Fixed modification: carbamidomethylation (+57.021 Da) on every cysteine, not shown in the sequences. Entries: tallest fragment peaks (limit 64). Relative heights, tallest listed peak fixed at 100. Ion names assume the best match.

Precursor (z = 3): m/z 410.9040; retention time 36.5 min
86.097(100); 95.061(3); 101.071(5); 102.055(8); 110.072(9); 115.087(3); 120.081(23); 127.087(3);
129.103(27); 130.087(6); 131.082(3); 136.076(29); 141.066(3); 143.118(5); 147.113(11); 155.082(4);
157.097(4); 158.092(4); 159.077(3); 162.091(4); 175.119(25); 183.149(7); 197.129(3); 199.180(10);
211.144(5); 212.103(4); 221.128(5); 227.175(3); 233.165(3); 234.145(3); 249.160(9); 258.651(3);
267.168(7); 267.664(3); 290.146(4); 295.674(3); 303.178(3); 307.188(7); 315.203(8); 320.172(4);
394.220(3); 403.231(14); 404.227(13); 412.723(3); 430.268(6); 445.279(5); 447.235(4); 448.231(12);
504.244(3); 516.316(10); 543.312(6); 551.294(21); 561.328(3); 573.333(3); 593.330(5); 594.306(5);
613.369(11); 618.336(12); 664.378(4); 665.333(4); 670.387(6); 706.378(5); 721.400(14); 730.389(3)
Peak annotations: 175.119 -> y1 +R; 290.146 -> y2 +D; 403.231 -> y3 +I; 516.316 -> y4 +L; 613.369 -> y5 +P; 307.188 -> y5(2+); 670.387 -> y6 +G; 320.172 -> b2 +YR; 448.231 -> b3 +Q; 618.336 -> b5 +IG; 158.092 -> y1-NH3; 127.087 -> int GP-CO; 155.082 -> int GP; 183.149 -> int PL-CO; 199.180 -> int LI-CO; 211.144 -> int PL; 227.175 -> int LI; 86.097 -> immonium L/I; 101.071 -> immonium Q; 136.076 -> immonium Y
Best hit: YRQIGPLIDR (confident, 99%)
Formula: C55H91N17O15
Error: +1.7 ppm
Intensity explained: 50%
Cleavages seen: 8 of 9
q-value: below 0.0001
Measured neutral mass: 1229.690 Da

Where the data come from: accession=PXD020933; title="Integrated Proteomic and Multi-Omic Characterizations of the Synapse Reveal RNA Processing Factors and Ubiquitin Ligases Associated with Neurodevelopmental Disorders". Organisms in this study: Homo sapiens and Mus musculus. The sample: strain: hiPSC-derived induced neurons; material: induced neurons; time: 3 weeks; extract: postsynaptic density fraction. Proteolysis was carried out with trypsin. Run on Q Exactive, fragmented with HCD.